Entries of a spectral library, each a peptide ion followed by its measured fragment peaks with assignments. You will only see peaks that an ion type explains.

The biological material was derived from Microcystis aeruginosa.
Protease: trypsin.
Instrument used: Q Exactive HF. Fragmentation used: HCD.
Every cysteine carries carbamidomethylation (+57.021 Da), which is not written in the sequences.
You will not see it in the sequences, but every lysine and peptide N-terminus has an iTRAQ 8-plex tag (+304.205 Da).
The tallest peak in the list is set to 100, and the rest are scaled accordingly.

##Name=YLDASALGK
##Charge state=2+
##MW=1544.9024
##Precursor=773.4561
Product m/z	rel_int	annotation
136.076	13	immonium Y
305.209	36	tag ion
440.278	35	a1
451.316	36	y1
468.273	100	b1
508.336	55	y2
581.356	25	b2
621.421	22	y3
692.454	12	y4
696.384	74	b3
767.422	21	b4
779.487	11	y5
836.443	15	b5-H2O
850.521	18	y6
854.453	18	b5
907.473	14	b6-H2O
925.487	29	b6
965.544	13	y7
1038.577	15	b7
1078.625	17	y8
$$$$
Confidence: firm

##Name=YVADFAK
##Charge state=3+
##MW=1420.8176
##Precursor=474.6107
Product m/z	rel_int	annotation
136.076	13	immonium Y
187.071	6	internal-AD
305.209	25	tag ion
440.278	19	a1
451.315	63	y1
468.272	100	b1
522.352	35	y2
539.346	10	a2
567.341	39	b2
638.380	9	b3
753.403	49	b4
$$$$
Confidence: firm

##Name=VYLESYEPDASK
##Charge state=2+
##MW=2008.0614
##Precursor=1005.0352
Product m/z	rel_int	annotation
305.208	59	tag ion
404.276	100	b1
451.312	24	y1
567.340	44	b2
609.384	32	y3
680.418	20	b3
809.459	17	b4
821.470	50	y5
896.492	18	b5
1188.581	8	b7
$$$$
Confidence: firm

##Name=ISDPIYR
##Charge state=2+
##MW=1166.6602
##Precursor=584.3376
Product m/z	rel_int	annotation
112.087	5	immonium R-NH3
136.076	12	immonium Y
158.092	10	y1-NH3
175.119	41	y1
183.149	10	internal-PI-CO
211.144	9	internal-PI
321.156	16	y2-NH3
338.182	5	y2
390.298	5	a1
418.293	16	b1
531.293	8	y4-NH3
548.318	100	y4
620.352	25	b3
750.377	5	y6
$$$$
Confidence: good

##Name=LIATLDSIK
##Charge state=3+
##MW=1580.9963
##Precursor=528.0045
Product m/z	rel_int	annotation
155.081	7	internal-AT-H2O
173.092	6	internal-AT
215.139	8	internal-TL
305.209	18	tag ion
390.298	12	a1
418.293	100	b1
451.314	88	y1
531.377	55	b2
564.398	13	y2
602.414	37	b3
651.431	13	y3
685.451	33	b4-H2O
703.463	15	b4
766.454	11	y4
$$$$
Confidence: firm

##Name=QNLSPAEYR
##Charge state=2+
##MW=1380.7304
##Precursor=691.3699
Product m/z	rel_int	annotation
136.076	27	immonium Y
158.093	23	y1-NH3
175.119	91	y1
298.139	24	internal-PAE
338.182	100	y2
433.267	53	b1
547.310	23	b2
635.313	34	y5
722.348	28	y6
949.470	31	y8
$$$$
Confidence: firm